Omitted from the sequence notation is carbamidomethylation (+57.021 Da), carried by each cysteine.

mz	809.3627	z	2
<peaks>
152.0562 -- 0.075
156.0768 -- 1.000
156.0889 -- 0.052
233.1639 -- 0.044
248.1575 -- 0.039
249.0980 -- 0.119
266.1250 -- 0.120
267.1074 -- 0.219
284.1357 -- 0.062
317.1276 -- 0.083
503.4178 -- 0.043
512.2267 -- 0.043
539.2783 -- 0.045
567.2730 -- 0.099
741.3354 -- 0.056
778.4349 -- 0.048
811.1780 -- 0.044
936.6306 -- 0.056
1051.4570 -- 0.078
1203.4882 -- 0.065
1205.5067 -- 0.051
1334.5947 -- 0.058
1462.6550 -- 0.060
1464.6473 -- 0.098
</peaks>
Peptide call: VGCLHGN[Deamidated]TMSYIQH
ID confidence: 60%
Alternatives: other, probability 40%
Annotation: 156.0768 [y1]; 267.1074 [y2-17]; 266.1250 [y2-18]; 567.2730 [b5]; 317.1276 [b3]; 1051.4570 [y9]; 1203.4882 [b11-18]; 284.1357 [y2]; 1462.6550 [b13]; 1334.5947 [b12]; 539.2783 [a5]

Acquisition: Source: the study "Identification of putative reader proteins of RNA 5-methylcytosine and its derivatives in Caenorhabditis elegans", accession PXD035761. The material is from Caenorhabditis elegans. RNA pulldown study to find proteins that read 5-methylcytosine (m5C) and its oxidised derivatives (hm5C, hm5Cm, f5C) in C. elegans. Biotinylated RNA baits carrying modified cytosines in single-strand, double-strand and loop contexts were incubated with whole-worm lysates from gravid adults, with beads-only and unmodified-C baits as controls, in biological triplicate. Sample conditions: material: whole worm lysate, RNA bait pulldown; time: gravid adult; medium: NGM plates with E. coli HB101. Digest: trypsin. The mass spectrometer used for acquisition was Q Exactive. Fragment peaks have been charge-reduced to 1+ wherever their charge could be determined.